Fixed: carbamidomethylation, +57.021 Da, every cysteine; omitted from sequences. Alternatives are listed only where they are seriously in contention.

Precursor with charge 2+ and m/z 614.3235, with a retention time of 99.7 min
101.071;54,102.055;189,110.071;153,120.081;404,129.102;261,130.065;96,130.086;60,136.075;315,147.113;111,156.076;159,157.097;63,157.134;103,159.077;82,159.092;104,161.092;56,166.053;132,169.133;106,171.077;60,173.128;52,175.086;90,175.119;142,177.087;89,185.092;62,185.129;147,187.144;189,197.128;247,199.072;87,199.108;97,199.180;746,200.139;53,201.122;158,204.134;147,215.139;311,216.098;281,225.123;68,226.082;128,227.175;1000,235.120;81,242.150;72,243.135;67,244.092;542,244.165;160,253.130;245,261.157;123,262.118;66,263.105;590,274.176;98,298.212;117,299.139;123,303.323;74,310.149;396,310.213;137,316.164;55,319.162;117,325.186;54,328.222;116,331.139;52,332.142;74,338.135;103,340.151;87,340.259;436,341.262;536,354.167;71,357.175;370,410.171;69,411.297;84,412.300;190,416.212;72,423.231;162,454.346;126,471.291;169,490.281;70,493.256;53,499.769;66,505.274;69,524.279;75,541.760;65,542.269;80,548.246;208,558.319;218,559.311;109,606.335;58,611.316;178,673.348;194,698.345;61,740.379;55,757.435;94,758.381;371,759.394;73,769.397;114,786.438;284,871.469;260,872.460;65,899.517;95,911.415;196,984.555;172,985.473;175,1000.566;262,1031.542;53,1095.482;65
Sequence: NELLFSTIGPH
Confidence: 0.99
PTMs: none
Molecular formula: C56H86N14O17
Calculated monoisotopic mass: 1226.6295 Da
Intensity explained: 26%
Bond coverage: 9 of 10
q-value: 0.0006
Peptide ends: one end was not made by the enzyme
Residues the ladder does not order: N1-E2
Assigned peaks:
- b2, 244.092
- immonium F, 120.081
- y3, 310.149
- y7, 758.381
- b3, 357.175
- a2, 216.098
- y8, 871.469
- y2, 253.130
- immonium E, 102.055
- y6, 611.316
- y9, 984.555
- y4, 423.231
- y1, 156.076
- immonium H, 110.071
- b2-H2O, 226.082
- b3-NH3, 340.151
- y2-H2O, 235.120
- y5, 524.279
- y7-H2O, 740.379

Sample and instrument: Proteins were cut into peptides with trypsin. Fragmented using HCD.